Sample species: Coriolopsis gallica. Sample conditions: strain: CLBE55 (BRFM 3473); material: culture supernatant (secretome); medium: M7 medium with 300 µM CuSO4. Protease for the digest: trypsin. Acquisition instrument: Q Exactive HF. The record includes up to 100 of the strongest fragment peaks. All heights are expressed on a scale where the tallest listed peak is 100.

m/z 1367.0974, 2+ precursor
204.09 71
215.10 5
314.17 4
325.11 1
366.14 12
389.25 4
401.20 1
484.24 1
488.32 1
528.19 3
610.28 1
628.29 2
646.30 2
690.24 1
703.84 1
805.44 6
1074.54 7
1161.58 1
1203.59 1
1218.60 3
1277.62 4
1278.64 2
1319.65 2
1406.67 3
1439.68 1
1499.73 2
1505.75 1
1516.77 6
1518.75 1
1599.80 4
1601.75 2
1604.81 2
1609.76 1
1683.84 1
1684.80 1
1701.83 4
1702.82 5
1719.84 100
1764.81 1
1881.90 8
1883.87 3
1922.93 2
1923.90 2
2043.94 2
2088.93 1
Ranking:
#1 DVVSTGSPGDN[Glycan:HexNAc2Hex5]VTIR | 90%
Calculated mass: 2732.1758 Da
Error: +1.6 ppm
Matched intensity: 75%
Protein match: laccase (lac1, Q1W6B1)
Position in protein: 444-458
Measured neutral mass: 2732.180 Da
Order not fixed by the main ion series: D1-V2, T5-S7, P8-N11, T13-R15
Fragment assignments:
- oxonium HexNAc, 204.09
- b2, 215.10
- b3, 314.17
- oxonium HexHexNAc, 366.14
- y3, 389.25
- b4, 401.20
- b5-H2O, 484.24
- y4, 488.32
- oxonium Hex2HexNAc, 528.19
- b7-H2O, 628.29
- b7, 646.30
- y12, 1203.59
- Y0, 1516.77
- Y1, 1719.84
- Y2, 1922.93
- Y2 isotope, 1923.90